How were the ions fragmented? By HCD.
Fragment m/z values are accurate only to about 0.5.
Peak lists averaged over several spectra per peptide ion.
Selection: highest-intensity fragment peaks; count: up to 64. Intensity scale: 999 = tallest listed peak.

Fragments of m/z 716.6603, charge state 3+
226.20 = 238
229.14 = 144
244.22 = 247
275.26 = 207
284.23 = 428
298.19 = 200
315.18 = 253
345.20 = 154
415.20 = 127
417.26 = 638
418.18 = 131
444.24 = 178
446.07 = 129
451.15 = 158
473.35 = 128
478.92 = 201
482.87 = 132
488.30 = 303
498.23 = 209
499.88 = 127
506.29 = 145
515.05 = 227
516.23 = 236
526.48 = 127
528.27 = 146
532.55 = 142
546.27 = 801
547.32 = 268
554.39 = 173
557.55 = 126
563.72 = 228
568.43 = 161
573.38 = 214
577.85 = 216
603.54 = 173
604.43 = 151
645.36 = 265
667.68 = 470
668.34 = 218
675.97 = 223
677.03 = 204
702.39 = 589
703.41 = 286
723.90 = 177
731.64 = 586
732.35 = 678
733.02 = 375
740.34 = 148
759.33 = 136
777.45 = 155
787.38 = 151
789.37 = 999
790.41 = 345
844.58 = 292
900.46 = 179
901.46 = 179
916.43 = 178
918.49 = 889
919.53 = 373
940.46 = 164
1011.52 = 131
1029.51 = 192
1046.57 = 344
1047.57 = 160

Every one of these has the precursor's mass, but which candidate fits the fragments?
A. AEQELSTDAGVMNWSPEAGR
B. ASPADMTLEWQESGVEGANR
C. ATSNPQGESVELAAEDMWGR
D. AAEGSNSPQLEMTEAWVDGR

B
For the b and y ions, the match counts are 5 for A, 10 for B, 2 for C and 3 for D.

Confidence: 99%
Fragment assignments:
- 417.26: y4
- 546.27: y5
- 645.36: y6
- 702.39: y7
- 789.37: y8
- 918.49: y9
- 1046.57: y10
- 573.38: b6
- 787.38: b8
- 916.43: b9
- 723.90: b13 2+
- 528.27: y5-H2O
- 900.46: y9-H2O
- 901.46: y9-NH3
- 1029.51: y10-NH3
- 418.18: y4 isotope
- 547.32: y5 isotope
- 703.41: y7 isotope
- 790.41: y8 isotope
- 919.53: y9 isotope
- 1047.57: y10 isotope